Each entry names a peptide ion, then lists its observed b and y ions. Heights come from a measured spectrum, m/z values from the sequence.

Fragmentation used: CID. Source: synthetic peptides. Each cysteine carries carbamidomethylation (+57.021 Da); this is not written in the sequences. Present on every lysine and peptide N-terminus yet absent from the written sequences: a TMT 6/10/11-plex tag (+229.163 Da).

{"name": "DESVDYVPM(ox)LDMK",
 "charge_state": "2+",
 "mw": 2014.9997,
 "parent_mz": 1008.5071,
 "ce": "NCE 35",
 "moz": [345.20, 376.28, 474.24, 507.32, 561.27, 622.34, 660.34, 775.37, 938.43, 979.52, 1037.50, 1078.58, 1241.65, 1356.67, 1509.70],
 "relInt": [6, 6, 11, 50, 11, 6, 11, 100, 50, 72, 100, 11, 28, 6, 17],
 "assignment": ["b1", "y1", "b2", "y2", "b3", "y3", "b4", "b5", "b6", "y6", "b7", "y7", "y8", "y9", "b11"]}

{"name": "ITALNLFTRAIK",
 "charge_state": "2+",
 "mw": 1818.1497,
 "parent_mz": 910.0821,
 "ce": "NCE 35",
 "moz": [343.25, 376.28, 444.30, 489.36, 515.34, 560.40, 596.37, 628.42, 630.39, 652.92, 665.91, 688.43, 716.50, 722.45, 738.96, 742.47, 817.55, 855.55, 964.61, 1002.62, 1077.70, 1103.67, 1191.74, 1259.77, 1304.83, 1330.80, 1375.86, 1443.89, 1476.91],
 "relInt": [42, 44, 19, 11, 33, 22, 6, 22, 19, 3, 14, 8, 19, 22, 19, 36, 22, 100, 25, 17, 22, 8, 39, 11, 28, 8, 19, 31, 58],
 "assignment": ["b1", "y1", "b2", "y2", "b3", "y3", "y8^2", "b4", "b9^2", "y9^2", "b10^2", "y10^2", "y4", "b11^2", "y11^2", "b5", "y5", "b6", "y6", "b7", "y7", "b8", "y8", "b9", "y9", "b10", "y10", "b11", "y11"]}

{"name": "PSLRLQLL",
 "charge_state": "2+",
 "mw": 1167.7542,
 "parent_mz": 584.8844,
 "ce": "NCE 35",
 "moz": [245.19, 342.22, 398.77, 462.80, 519.34, 683.44, 796.52, 924.58, 1037.67],
 "relInt": [3, 2, 7, 100, 68, 3, 10, 18, 2],
 "assignment": ["y2", "b4^2", "b5^2", "b6^2", "b7^2", "b4", "b5", "b6", "b7"]}

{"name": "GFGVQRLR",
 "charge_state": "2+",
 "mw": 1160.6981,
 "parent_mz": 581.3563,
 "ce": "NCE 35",
 "moz": [175.12, 287.19, 288.20, 434.26, 437.76, 438.26, 444.30, 491.28, 494.30, 590.35, 671.43, 718.41, 728.45, 874.51, 875.52, 987.59],
 "relInt": [44, 16, 40, 28, 79, 14, 16, 30, 88, 58, 14, 53, 23, 37, 37, 100],
 "assignment": ["y1", "b1", "y2", "b2", "b6^2", "y7^2", "y3", "b3", "b7^2", "b4", "y5", "b5", "y6", "b6", "y7", "b7"]}

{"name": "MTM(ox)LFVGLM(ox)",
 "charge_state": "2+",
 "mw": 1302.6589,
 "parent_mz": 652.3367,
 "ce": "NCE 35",
 "moz": [279.14, 336.16, 435.23, 582.30, 609.29, 695.38, 722.38, 869.45, 968.51, 1025.54, 1138.62],
 "relInt": [8, 47, 40, 8, 4, 2, 10, 42, 100, 25, 47],
 "assignment": ["y2", "y3", "y4", "y5", "b3", "y6", "b4", "b5", "b6", "b7", "b8"]}

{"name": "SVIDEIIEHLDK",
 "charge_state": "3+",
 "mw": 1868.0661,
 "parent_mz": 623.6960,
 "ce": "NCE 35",
 "moz": [317.20, 371.23, 376.28, 416.27, 435.75, 491.30, 492.29, 529.35, 548.83, 604.39, 613.35, 633.35, 644.38, 670.87, 689.89, 727.41, 741.45, 747.41, 773.42, 776.94, 870.49, 886.51, 983.57, 999.59, 1128.64],
 "relInt": [2, 34, 57, 4, 11, 100, 35, 8, 18, 100, 15, 70, 40, 1, 47, 2, 45, 28, 57, 2, 23, 60, 5, 28, 50],
 "assignment": ["b1", "y4^2", "y1", "b2", "y5^2", "y2", "y6^2", "b3", "y7^2", "y3", "y8^2", "b9^2", "b4", "y9^2", "b10^2", "y10^2", "y4", "b11^2", "b5", "y11^2", "y5", "b6", "y6", "b7", "b8"]}

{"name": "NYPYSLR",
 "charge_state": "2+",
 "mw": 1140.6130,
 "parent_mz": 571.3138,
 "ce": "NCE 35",
 "moz": [175.12, 288.20, 318.18, 344.21, 375.24, 507.28, 538.30, 604.33, 635.35, 767.39, 798.41, 854.42, 967.51],
 "relInt": [21, 6, 1, 50, 4, 96, 20, 6, 97, 70, 64, 100, 56],
 "assignment": ["y1", "y2", "y5^2", "b1", "y3", "b2", "y4", "b3", "y5", "b4", "y6", "b5", "b6"]}

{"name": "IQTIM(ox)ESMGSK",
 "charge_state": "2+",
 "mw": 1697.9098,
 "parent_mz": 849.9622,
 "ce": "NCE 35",
 "moz": [343.25, 376.28, 463.31, 471.31, 507.74, 520.33, 564.29, 572.36, 614.81, 651.37, 678.84, 685.44, 738.40, 832.48, 867.44, 961.52, 1014.48, 1048.55, 1127.56, 1179.60, 1228.61, 1236.62, 1323.65, 1356.67],
 "relInt": [47, 47, 24, 41, 3, 53, 1, 44, 3, 31, 1, 74, 100, 37, 35, 43, 47, 12, 21, 12, 31, 12, 19, 47],
 "assignment": ["b1", "y1", "y2", "b2", "y7^2", "y3", "y8^2", "b3", "y9^2", "y4", "y10^2", "b4", "y5", "b5", "y6", "b6", "y7", "b7", "y8", "b8", "y9", "b9", "b10", "y10"]}

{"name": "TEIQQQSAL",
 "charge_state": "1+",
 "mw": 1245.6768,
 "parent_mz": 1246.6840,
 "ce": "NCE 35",
 "moz": [460.26, 573.34, 674.35, 701.40, 829.46, 957.52, 1044.55, 1115.59],
 "relInt": [24, 26, 1, 47, 57, 100, 79, 99],
 "assignment": ["b2", "b3", "y6", "b4", "b5", "b6", "b7", "b8"]}

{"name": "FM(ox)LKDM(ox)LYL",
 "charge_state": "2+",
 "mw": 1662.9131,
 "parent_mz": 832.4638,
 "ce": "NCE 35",
 "moz": [377.24, 497.81, 524.27, 555.28, 628.84, 637.36, 644.35, 685.38, 766.92, 994.62, 1027.57, 1109.64, 1140.65, 1287.69],
 "relInt": [7, 6, 4, 100, 13, 3, 2, 45, 82, 3, 5, 10, 5, 6],
 "assignment": ["b1", "b4^2", "b2", "y4", "b6^2", "b3", "y8^2", "b7^2", "b8^2", "b4", "y6", "b5", "y7", "y8"]}